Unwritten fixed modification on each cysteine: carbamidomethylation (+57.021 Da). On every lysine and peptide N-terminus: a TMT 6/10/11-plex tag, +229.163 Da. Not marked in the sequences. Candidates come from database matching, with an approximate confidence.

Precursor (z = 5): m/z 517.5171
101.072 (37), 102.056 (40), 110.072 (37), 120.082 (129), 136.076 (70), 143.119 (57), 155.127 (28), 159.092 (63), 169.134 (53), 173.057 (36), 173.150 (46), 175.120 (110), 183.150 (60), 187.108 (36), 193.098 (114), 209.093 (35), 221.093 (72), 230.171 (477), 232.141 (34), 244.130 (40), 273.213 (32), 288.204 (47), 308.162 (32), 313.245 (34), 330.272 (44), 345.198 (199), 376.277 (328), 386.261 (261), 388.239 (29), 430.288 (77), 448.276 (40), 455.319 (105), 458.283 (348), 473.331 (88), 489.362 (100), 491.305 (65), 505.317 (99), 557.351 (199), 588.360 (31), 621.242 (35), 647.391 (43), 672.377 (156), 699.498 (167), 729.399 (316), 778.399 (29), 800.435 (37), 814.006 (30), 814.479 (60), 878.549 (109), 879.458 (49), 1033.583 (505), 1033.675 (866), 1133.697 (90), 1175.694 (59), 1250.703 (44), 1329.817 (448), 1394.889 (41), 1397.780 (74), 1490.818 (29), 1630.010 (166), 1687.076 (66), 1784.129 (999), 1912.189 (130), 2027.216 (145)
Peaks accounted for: 102.06 imm E; 173.06 internal-DG; 230.17 whole tag; 345.20 b1; 376.28 y1; 430.29 a2; 455.32 internal-PK; 458.28 b2; 491.31 y2; 557.35 b3; 647.39 y4; 672.38 b4; 729.40 b5; 800.44 b6; 1133.70 y6; 1329.82 y8; 1687.08 y9; 1784.13 y10; 1912.19 y12; 2027.22 y13
Match: DLVDGAPKPVKEGVDK
Estimated confidence: 0.99
Modifications: only the fixed ones
Formula: C105[13C]16H203N23[15N]4O33
Theoretical neutral mass: 2582.5455 Da
Error: +1.4 ppm
Explained intensity: 51%
Backbone bonds with an ion: 12 of 15
Observed mass: 2582.549 Da

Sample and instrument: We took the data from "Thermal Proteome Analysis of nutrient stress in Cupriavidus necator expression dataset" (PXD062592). The sample comes from Cupriavidus necator H16. Cells lysed in urea or heated over a 30–100 °C gradient then lysed; tryptic digestion, TMT-10plex labelling for thermal profiling; nano-LC C18, 300 min gradient; Q Exactive positive mode, top-12 DDA HCD; MaxQuant search. Experimental condition: strain: H16; material: cells. Protein cleavage by trypsin. The instrument used was Q Exactive. Multiply charged fragments may be listed at their singly charged m/z, since the data were charge-deconvoluted.